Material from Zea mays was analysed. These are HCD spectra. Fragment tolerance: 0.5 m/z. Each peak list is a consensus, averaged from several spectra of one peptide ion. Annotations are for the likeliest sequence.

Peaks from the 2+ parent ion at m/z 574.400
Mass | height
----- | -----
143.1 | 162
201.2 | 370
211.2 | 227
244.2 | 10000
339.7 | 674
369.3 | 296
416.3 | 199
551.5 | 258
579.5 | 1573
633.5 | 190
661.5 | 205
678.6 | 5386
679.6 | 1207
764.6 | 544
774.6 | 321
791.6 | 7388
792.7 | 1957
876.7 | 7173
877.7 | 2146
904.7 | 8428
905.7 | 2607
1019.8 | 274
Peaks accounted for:
- y2, 244.2
- b3, 369.3
- b5, 579.5
- b6, 678.6
- b6^2+, 339.7
- b7, 791.6
- b8, 904.7
- b6-NH3, 661.5
- b7-NH3, 774.6
- a8, 876.7
- b6 isotope, 679.6
- b7 isotope, 792.7
- b8 isotope, 905.7
Rank 1: RLVPLVLIPK [almost certain]
Modified residues: none
Calculated monoisotopic mass: 1146.7853 Da
Cleavages seen: 5 of 9